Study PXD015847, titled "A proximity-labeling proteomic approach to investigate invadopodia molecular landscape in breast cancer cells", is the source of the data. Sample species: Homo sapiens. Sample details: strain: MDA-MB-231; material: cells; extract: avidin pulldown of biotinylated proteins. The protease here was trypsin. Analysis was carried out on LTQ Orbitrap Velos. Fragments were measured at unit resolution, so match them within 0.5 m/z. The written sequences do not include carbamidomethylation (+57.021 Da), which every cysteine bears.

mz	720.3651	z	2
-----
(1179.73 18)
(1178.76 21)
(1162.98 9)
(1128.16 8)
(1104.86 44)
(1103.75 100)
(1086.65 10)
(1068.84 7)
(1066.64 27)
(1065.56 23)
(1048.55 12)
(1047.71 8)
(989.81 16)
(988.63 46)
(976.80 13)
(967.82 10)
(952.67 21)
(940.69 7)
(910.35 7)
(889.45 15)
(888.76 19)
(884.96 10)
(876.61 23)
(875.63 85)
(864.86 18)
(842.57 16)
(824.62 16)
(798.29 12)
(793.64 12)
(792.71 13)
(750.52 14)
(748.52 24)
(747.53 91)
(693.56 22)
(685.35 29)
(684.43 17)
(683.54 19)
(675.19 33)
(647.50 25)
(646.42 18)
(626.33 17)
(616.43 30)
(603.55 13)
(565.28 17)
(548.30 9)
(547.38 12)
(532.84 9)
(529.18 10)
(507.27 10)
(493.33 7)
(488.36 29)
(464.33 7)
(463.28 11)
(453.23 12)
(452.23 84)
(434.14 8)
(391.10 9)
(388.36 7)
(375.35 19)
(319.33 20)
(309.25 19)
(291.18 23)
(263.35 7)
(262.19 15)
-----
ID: (ac)-FFDLQMQLLDK
Assignment confidence: likely
Other possibilities: nothing close
Measured neutral mass: 1438.716 Da
Ion assignments: y2 (262.19) | a2 (309.25) | b2-H2O (319.33) | y3 (375.35) | b3-H2O (434.14) | b3 (452.23) | b3 M+1 (453.23) | y4 (488.36) | b4-H2O (547.38) | b4 (565.28) | y5 (616.43) | b5 (693.56) | y6 (747.53) | y6 M+1 (748.52) | b6 (824.62) | y7 (875.63) | y7 M+1 (876.61) | b7 (952.67) | y8 (988.63) | y8 M+1 (989.81) | b8-H2O (1047.71) | b8-NH3 (1048.55) | b8 (1065.56) | y9-NH3 (1086.65) | y9 (1103.75) | y9 M+1 (1104.86) | b9 (1178.76) | b9 M+1 (1179.73)